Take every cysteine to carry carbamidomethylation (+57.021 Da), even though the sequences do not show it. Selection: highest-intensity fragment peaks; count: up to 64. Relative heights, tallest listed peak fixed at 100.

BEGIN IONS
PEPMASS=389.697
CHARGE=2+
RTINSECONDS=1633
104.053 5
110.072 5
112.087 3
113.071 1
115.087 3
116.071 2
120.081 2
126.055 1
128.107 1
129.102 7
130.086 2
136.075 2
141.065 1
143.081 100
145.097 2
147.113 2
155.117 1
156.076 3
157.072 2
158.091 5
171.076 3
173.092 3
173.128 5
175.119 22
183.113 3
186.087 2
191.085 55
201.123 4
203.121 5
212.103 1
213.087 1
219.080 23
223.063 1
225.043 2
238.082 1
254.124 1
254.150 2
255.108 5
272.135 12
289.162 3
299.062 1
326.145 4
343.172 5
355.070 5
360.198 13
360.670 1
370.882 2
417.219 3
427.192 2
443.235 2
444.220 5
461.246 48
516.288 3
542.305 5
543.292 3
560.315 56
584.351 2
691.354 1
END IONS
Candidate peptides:
1. SMVTANR - 0.99
Elemental formula: C30H55N11O11S
Monoisotopic mass: 777.3803 Da
Intensity explained: 61%
Measured neutral mass: 777.379 Da
Termini: one end was not made by the enzyme
Order not fixed by the main ion series: none
Assigned peaks: 104.053 Imm-M, 112.087 Imm-R-17, 145.097 int TA-28, 158.091 y1-17, 173.092 int TA, 173.128 int VT-28, 175.119 y1, 183.113 int VT-18, 186.087 int AN, 191.085 a2, 201.123 int VT, 219.080 b2, 272.135 y2-17, 289.162 y2, 343.172 y3-17, 360.198 y3, 443.235 y4-18, 444.220 y4-17, 461.246 y4, 542.305 y5-18, 543.292 y5-17, 560.315 y5, 691.354 y6

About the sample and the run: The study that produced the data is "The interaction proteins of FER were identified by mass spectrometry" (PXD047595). Species of origin: Arabidopsis thaliana. Digestion: trypsin. Instrument used: Q Exactive Plus. Fragmentation used: HCD.